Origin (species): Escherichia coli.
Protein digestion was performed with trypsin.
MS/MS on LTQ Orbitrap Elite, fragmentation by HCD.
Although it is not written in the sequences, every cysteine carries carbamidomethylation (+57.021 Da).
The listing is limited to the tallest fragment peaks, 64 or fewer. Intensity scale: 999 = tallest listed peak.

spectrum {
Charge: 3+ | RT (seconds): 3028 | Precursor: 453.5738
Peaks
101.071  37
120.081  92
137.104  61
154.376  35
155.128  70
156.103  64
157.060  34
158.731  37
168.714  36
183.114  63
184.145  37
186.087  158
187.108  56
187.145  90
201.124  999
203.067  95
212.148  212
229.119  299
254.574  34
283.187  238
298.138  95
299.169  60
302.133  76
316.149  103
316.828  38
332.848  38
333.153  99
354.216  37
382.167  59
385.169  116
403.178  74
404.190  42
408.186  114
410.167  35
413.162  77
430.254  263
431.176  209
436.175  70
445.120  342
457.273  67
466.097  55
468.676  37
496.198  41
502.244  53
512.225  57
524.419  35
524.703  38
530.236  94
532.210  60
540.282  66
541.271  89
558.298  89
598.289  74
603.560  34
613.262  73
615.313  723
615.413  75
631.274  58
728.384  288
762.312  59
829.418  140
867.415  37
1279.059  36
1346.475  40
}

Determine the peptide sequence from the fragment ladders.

The precursor at m/z 453.5738, charge 3+, has a neutral mass of 1357.700 Da.

Here is the y series, read from the C-terminus and starting from water plus a proton (19.018):
y1 155.128: +136.110 = K(+8.01)
y2 212.148: +57.020 = G
y3 283.187: +71.039 = A
y4 430.254: +147.067 = F
y5 558.298: +128.044 = Q
y6 615.313: +57.015 = G
Between the last y ion and the whole peptide (MH+): 743.39 = an open gap

b ions read from the N-terminal end; the starting point is a proton (1.007):
b2 229.119: +228.112 = a gap consistent with D + L/I, or E + V, or M + P
b3 316.149: +87.030 = S
b4 431.176: +115.027 = D
b5 530.236: +99.060 = V
b6 631.274: +101.038 = T

Joining the ladders at b 631.274 and y 615.313: 113.13 = L/I

Partial sequence: [228.112 Da]SDVTLGQFAGK[Label:13C(6)15N(2)]. L stands for leucine or isoleucine, which have the same mass.

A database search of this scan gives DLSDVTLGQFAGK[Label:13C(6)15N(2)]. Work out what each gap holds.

- DL: calculated 228.111, observed 228.112
Calculated mass 1357.697 Da; observed 1357.700 Da.

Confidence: very high
Fragment ions: 101.071 -> Q immonium | 120.081 -> F immonium | 155.128 -> y1 | 186.087 -> GQ internal | 201.124 -> a2 | 203.067 -> SD internal | 212.148 -> y2 | 229.119 -> b2 | 283.187 -> y3 | 298.138 -> b3-H2O | 299.169 -> LGQ internal | 302.133 -> SDV internal | 316.149 -> b3 | 333.153 -> GQF internal | 403.178 -> a4 | 404.190 -> GQFA internal | 413.162 -> b4-H2O | 430.254 -> y4 | 431.176 -> b4 | 502.244 -> a5 | 512.225 -> b5-H2O | 530.236 -> b5 | 541.271 -> y5-NH3 | 558.298 -> y5 | 598.289 -> y6-NH3 | 613.262 -> b6-H2O | 615.313 -> y6 | 631.274 -> b6